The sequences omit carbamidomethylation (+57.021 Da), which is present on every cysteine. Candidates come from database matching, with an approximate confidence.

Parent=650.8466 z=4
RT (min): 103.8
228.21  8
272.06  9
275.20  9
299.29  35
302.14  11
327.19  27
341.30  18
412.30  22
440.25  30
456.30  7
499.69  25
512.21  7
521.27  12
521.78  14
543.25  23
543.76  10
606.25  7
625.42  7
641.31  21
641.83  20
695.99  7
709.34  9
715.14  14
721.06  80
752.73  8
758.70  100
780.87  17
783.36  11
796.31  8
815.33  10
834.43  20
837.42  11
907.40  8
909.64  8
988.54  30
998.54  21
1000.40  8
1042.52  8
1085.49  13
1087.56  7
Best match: VGGILGQGGTSIADIKETLDAVDDKK [90%]
Chemical formula: C111H190N30O41
Monoisotopic mass: 2599.3705 Da
Error: -5.1 ppm
Explained intensity: 54%
Cleavages seen: 6 of 25
Taxon: Prymnesium parvum
Fragment assignments: 275.20 y2; 299.29 a4; 327.19 b4; 412.30 a5; 440.25 b5; 521.27 y14^3 or b12^2; 625.42 b7; 721.06 y21^3; 758.70 y22^3; 780.87 y14^2; 837.42 y15^2; 909.64 b11-18; 988.54 y19^2

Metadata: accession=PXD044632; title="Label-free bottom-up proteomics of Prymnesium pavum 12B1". The sample analysed here came from Prymnesium parvum. The sample: strain: 12B1; material: lyophilized cell pellet; extract: tryptic peptides (urea/SDS lysate). The digestion used trypsin. How were the spectra acquired? On Orbitrap Fusion, using CID. Low-resolution MS/MS; allow 0.5 m/z on fragment masses.